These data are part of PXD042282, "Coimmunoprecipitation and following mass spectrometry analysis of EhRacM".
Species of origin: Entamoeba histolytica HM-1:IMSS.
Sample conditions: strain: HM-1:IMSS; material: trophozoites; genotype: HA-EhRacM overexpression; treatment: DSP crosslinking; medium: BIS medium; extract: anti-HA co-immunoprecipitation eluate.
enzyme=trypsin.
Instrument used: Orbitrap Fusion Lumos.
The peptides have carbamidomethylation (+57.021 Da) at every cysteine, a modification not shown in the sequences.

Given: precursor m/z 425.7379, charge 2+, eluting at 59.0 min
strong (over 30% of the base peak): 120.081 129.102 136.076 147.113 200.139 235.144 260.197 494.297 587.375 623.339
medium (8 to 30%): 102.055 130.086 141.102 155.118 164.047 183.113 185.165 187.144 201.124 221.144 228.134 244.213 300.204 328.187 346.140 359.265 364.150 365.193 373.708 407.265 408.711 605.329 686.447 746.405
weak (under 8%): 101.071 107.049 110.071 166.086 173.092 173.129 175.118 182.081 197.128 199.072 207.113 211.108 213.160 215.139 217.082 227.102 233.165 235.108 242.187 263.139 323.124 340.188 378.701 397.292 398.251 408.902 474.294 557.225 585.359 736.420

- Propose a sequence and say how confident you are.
  NIESFLK - near certain, 99%

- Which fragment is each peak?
  a2 at 200.139 | y5 at 623.339 | y1 at 147.113 | imm F at 120.081 | y1-H2O at 129.102 | y2 at 260.197 | y4 at 494.297 | y5-H2O at 605.329 | y1-NH3 at 130.086 | int(ESF-H2O) at 346.140 | imm E at 102.055 | int(ESF) at 364.150 | y3 at 407.265 | b2 at 228.134 | b2-NH3 at 211.108 | y6 at 736.420 | y2-H2O at 242.187

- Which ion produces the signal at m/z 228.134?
  That peak, m/z 228.134, is b2: the first 2 residues (NI), charge 1+.